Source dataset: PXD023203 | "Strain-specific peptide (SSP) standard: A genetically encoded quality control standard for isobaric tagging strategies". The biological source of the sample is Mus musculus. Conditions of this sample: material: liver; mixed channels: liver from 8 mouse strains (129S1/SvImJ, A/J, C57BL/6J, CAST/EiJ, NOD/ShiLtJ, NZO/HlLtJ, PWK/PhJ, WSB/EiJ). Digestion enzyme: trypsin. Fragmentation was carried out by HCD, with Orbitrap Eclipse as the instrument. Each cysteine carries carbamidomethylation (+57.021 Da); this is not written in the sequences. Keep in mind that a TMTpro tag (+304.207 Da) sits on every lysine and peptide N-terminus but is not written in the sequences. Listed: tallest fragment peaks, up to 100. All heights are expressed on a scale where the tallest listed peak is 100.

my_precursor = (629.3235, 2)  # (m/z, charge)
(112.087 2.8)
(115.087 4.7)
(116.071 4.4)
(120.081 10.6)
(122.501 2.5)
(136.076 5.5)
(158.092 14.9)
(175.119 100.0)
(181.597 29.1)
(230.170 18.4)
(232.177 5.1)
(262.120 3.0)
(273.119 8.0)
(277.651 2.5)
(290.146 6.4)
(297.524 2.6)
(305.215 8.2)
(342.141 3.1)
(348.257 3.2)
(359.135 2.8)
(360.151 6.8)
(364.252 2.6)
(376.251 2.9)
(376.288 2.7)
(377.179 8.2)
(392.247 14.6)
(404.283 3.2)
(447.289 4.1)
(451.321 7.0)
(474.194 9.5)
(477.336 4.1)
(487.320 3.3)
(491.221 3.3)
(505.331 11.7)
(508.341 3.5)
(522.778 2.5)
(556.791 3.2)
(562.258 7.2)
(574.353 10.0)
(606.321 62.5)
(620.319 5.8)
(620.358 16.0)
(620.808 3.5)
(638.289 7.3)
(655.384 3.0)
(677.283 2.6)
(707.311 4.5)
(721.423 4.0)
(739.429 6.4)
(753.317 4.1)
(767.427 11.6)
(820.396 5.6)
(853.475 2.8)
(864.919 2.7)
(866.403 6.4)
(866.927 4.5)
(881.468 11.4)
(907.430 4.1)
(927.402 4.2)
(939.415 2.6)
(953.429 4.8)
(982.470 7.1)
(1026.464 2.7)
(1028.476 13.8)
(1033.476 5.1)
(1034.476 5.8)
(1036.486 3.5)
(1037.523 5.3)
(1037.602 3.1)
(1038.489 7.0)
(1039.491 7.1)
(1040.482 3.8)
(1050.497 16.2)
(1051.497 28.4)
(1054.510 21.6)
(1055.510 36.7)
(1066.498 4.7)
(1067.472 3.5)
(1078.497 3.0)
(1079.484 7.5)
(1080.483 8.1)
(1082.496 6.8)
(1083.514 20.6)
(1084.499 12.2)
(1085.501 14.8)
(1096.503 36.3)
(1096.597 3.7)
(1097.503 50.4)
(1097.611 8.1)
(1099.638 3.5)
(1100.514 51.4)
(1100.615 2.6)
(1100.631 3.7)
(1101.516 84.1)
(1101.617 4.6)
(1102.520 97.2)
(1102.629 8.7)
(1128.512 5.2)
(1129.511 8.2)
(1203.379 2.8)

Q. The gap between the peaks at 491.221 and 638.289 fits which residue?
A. The spacing of 147.068 matches phenylalanine (F), whose residue mass is 147.068.

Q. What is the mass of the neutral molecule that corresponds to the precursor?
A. (m/z − 1.00728) × 2 = 1256.632 Da.

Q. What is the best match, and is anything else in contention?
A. SLS(+27.99)FNSDR, probability 90%

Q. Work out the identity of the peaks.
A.
y1	175.12
b3	620.36
y1-NH3	158.09
b1	392.25
b2	505.33
b4	767.43
b5	881.47
Imm-F	120.08
y4-NH3	474.19
tag ion	305.22
y3	377.18
y2-NH3	273.12
y5	638.29
y3-NH3	360.15
y2	290.15
a4	739.43
y7	866.40
parent-H2O++	620.32
b7-NH3	1066.50
a2	477.34
y6	753.32
parent-NH3++	620.81
b2-H2O	487.32
y4	491.22
Imm-R-NH3	112.09
a5	853.48
a1	364.25

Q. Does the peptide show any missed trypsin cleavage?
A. It has none.

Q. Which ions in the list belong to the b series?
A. b1, b2, b3, b4 and b5.

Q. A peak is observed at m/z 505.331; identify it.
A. The annotation at m/z 505.331 is b2, which stands for the first 2 residues (SL), charge 1+.